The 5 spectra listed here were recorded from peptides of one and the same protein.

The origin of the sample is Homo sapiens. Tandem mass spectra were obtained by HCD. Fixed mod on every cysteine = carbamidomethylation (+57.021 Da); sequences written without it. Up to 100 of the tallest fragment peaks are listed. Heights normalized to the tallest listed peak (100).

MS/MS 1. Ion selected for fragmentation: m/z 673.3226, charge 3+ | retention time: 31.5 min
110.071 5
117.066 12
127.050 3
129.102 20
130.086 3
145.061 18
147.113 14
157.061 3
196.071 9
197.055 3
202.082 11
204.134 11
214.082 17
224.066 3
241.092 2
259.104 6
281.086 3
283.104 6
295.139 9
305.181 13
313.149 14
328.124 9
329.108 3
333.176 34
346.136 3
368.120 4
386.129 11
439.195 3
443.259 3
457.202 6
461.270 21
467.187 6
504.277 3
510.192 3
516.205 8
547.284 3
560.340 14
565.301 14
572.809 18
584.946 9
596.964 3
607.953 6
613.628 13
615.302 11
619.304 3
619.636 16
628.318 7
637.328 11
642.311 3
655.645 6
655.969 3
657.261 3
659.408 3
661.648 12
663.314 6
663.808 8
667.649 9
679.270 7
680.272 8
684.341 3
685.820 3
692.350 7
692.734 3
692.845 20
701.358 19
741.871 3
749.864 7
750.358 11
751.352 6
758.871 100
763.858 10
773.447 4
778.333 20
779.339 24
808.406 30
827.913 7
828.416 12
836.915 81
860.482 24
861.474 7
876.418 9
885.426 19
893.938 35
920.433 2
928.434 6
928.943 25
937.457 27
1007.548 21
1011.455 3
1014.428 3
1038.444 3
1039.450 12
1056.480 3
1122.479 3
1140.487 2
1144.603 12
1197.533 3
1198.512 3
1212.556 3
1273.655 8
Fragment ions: 147.113: y1 +K, 333.176: y3 +GE, 461.270: y4 +K, 560.340: y5 +V, 659.408: y6 +V, 773.447: y7 +N, 860.482: y8 +S, 1007.548: y9 +F, 504.277: y9(2+), 1144.603: y10 +H, 572.809: y10(2+), 1273.655: y11 +E, 637.328: y11(2+), 701.358: y12(2+) +Q, 758.871: y13(2+) +D, 808.406: y14(2+) +V, 836.915: y15(2+) +G, 893.938: y16(2+) +N, 937.457: y17(2+) +S, 145.061: b2 +GS, 346.136: b4 +SN, 680.272: b13(2+), 779.339: b15(2+) +VV, 129.102: y1-18, 130.086: y1-17, 443.259: y4-18, 628.318: y11-18(2+), 692.350: y12-18(2+), 692.845: y12-17(2+), 749.864: y13-18(2+), 750.358: y13-17(2+), 827.913: y15-18(2+), 885.426: y16-17(2+), 928.943: y17-17(2+), 127.050: b2-18, 214.082: b3-18, 328.124: b4-18, 329.108: b4-17, 386.129: b5-17, 117.066: a2, 667.649: precursor-17(3+), 202.082: SN internal, 241.092: SNG-18 internal, 259.104: SNG internal, 510.192: DQEH internal, 110.071: imm H, 828.416: y15-18(2+) 13C
Hits:
* GSSNGVDQEHFSNVVKGEK - 99%

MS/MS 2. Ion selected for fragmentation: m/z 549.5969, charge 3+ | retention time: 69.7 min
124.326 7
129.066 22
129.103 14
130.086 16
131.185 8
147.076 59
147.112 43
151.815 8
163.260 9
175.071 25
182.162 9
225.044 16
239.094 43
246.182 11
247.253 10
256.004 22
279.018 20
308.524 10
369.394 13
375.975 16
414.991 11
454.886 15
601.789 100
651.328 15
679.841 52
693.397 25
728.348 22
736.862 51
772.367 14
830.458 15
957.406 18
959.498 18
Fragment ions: 147.112: y1 +K, 246.182: y2 +V, 693.397: y6, 830.458: y7 +H, 959.498: y8 +E, 601.789: y10(2+) +DQ, 651.328: y11(2+) +V, 679.841: y12(2+) +G, 736.862: y13(2+) +N, 175.071: b2 +SS, 129.103: y1-18, 130.086: y1-17, 728.348: y13-17(2+), 147.076: a2
Hits:
* SSNGVDQEHFSNVVK - 99%

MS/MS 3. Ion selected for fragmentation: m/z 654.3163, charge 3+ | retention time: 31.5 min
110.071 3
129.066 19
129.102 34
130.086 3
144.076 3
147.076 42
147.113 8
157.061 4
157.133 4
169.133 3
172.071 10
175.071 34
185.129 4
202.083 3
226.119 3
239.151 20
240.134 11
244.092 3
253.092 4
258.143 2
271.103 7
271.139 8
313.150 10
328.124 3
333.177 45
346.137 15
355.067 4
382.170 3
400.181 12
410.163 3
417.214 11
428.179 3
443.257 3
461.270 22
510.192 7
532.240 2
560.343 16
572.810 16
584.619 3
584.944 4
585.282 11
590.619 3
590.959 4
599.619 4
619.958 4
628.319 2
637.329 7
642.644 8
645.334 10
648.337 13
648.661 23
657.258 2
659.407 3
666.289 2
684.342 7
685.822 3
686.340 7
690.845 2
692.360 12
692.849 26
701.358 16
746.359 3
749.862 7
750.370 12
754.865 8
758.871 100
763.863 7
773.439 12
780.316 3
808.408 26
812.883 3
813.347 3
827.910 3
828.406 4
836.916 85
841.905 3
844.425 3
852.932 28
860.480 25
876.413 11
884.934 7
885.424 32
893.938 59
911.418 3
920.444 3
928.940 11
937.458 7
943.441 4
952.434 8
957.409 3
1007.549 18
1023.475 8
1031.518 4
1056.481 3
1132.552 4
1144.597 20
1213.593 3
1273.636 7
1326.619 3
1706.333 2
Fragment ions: 147.113: y1 +K, 333.177: y3 +GE, 461.270: y4 +K, 560.343: y5 +V, 659.407: y6 +V, 860.480: y8 +SN, 1007.549: y9 +F, 572.810: y10(2+) +H, 637.329: y11(2+) +E, 701.358: y12(2+) +Q, 758.871: y13(2+) +D, 808.408: y14(2+) +V, 836.916: y15(2+) +G, 893.938: y16(2+) +N, 937.458: y17(2+) +S, 175.071: b2 +SS, 346.137: b4 +NG, 129.102: y1-18, 130.086: y1-17, 258.143: y2-18, 443.257: y4-18, 628.319: y11-18(2+), 692.360: y12-18(2+), 692.849: y12-17(2+), 749.862: y13-18(2+), 827.910: y15-18(2+), 828.406: y15-17(2+), 884.934: y16-18(2+), 885.424: y16-17(2+), 928.940: y17-17(2+), 157.061: b2-18, 271.103: b3-18, 328.124: b4-18, 428.179: b5-17, 147.076: a2, 144.076: NG-28 internal, 172.071: NG internal, 202.083: SN internal, 244.092: DQ internal, 271.139: NGV internal, 400.181: GVDQ internal, 510.192: DQEH internal, 110.071: imm H
Hits:
* SSNGVDQEHFSNVVKGEK - 99%

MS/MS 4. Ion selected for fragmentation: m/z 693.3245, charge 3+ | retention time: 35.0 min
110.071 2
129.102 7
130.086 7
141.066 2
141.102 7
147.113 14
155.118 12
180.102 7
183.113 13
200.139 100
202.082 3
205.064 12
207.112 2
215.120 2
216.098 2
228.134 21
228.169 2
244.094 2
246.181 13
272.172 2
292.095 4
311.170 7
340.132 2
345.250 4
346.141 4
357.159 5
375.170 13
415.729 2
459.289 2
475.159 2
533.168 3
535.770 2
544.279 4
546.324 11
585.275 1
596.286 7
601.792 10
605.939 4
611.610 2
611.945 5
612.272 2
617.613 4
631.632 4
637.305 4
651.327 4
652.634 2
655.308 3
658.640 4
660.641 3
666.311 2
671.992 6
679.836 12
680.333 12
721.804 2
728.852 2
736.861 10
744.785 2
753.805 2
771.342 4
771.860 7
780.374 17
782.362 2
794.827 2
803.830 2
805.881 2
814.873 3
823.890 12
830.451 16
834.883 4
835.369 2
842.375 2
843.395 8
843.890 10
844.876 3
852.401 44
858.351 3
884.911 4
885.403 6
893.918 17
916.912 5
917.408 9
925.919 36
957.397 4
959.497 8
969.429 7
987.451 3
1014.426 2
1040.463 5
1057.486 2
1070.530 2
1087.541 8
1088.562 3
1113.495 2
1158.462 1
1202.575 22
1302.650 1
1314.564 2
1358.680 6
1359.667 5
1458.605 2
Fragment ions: 147.113: y1 +K, 246.181: y2 +V, 345.250: y3 +V, 459.289: y4 +N, 546.324: y5 +S, 830.451: y7 +HF, 415.729: y7(2+), 959.497: y8 +E, 544.279: y9(2+) +Q, 1202.575: y10 +D, 601.792: y10(2+), 651.327: y11(2+) +V, 679.836: y12(2+) +G, 736.861: y13(2+) +N, 780.374: y14(2+) +S, 823.890: y15(2+) +S, 852.401: y16(2+) +G, 925.919: y17(2+) +M(ox), 617.613: y17(3+), 655.308: y18(3+) +I, 228.134: b2 +NI, 375.170: b3 +M(ox), 129.102: y1-18, 130.086: y1-17, 228.169: y2-18, 1070.530: y9-17, 535.770: y9-17(2+), 771.860: y14-17(2+), 843.395: y16-18(2+), 843.890: y16-17(2+), 893.918: y17-64(2+), 917.408: y17-17(2+), 311.170: b3-64, 357.159: b3-18, 858.351: b16-18(2+), 200.139: a2, 671.992: precursor-64(3+), 202.082: SN internal, 205.064: M(ox)G internal, 216.098: DQ-28 internal, 244.094: DQ internal, 292.095: M(ox)GS internal, 110.071: imm H, 680.333: y12(2+) 13C
Hits:
* NIM(ox)GSSNGVDQEHFSNVVK - 99%

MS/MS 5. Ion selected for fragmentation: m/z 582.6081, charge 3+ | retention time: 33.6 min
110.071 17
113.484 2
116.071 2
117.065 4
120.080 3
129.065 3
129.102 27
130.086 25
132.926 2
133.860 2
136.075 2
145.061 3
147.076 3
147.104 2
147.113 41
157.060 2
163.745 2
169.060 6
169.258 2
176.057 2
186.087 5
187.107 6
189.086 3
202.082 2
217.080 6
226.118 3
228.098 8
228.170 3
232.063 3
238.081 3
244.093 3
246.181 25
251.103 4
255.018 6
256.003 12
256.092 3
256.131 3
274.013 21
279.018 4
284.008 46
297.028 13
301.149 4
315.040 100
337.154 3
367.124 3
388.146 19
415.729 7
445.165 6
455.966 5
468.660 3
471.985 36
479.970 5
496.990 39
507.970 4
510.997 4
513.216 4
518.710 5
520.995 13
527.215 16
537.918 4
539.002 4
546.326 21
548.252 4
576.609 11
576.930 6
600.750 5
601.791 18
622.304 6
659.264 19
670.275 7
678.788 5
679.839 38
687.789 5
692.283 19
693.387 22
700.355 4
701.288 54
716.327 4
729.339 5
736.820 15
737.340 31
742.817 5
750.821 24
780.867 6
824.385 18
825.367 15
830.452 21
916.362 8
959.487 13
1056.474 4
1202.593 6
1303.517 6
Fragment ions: 147.113: y1 +K, 246.181: y2 +V, 546.326: y5 +SNV, 693.387: y6 +F, 830.452: y7 +H, 415.729: y7(2+), 959.487: y8 +E, 601.791: y10(2+) +DQ, 679.839: y12(2+) +GV, 388.146: b4, 445.165: b5 +G, 659.264: b7 +VD, 916.362: b9 +QE, 527.215: b10(2+) +H, 600.750: b11(2+) +F, 701.288: b13(2+) +SN, 750.821: b14(2+) +V, 129.102: y1-18, 130.086: y1-17, 228.170: y2-18, 169.060: b2-18, 256.092: b3-18, 692.283: b13-18(2+), 576.609: precursor-18(3+), 576.930: precursor-17(3+), 202.082: SN internal, 244.093: DQ internal, 301.149: SNV internal, 110.071: imm H, 120.080: imm F
Hits:
* (ac)-GSSNGVDQEHFSNVVK - 99%

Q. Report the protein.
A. Tropomodulin-3 (TMOD3, Q9NYL9).

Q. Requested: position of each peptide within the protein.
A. NIMGSSNGVDQEHFSNVVK (151-169), GSSNGVDQEHFSNVVK (154-169), GSSNGVDQEHFSNVVKGEK (154-172), SSNGVDQEHFSNVVK (155-169), SSNGVDQEHFSNVVKGEK (155-172).

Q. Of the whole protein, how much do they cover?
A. Sequence coverage: 22/352 residues, 6%.